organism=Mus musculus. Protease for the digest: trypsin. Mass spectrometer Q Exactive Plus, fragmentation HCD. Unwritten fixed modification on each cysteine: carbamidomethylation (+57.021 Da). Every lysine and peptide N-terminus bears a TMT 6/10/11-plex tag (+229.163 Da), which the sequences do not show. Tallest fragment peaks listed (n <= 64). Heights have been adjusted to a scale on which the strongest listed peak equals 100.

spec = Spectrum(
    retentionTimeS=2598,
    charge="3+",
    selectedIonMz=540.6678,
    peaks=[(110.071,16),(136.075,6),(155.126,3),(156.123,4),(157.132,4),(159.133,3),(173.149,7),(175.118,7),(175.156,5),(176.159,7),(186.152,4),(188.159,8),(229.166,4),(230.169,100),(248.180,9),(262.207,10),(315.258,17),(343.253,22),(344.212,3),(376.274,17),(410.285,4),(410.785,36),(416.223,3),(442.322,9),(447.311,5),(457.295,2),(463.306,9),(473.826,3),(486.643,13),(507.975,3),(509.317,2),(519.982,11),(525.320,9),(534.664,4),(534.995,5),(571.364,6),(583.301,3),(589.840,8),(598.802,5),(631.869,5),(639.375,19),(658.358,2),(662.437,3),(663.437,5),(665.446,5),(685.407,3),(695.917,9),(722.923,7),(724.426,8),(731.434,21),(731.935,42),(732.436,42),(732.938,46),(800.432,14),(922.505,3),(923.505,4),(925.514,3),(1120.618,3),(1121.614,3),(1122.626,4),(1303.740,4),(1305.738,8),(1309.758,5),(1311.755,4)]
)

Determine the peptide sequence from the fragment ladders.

Precursor record: m/z 540.6678 | charge 3+ | neutral mass 1618.982 Da.

b series from the N-terminal end, starting value H+ (1.007):
b1 343.253: +342.246 = L/I with the terminal +229.16
b2 442.322: +99.069 = V
b3 571.364: +129.042 = E
b4 685.407: +114.043 = N
b5 800.432: +115.025 = D
Delta mass, final b ion to full peptide (MH+ minus water): 801.55 = an unassigned stretch

Sequence with mass gaps: LVEND<801.55>. Leu and Ile weigh the same, so both are written L.

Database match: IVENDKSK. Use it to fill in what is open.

Gap 801.55 -> K[TMT6plex]SK[TMT6plex] (801.548)
Whole peptide: calculated 1618.986 Da, measured 1618.982.

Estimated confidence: 0.99
Peak assignments: 230.169 is cleaved tag | 410.785 is y3^2+ | 343.253 is b1 | 639.375 is y7^2+ | 315.258 is a1 | 376.274 is y1 | 800.432 is b5 | 525.320 is y5^2+ | 463.306 is y2 | 442.322 is b2 | 589.840 is y6^2+ | 571.364 is b3 | 534.995 is prec-NH3^3+ | 534.664 is prec-H2O^3+ | 685.407 is b4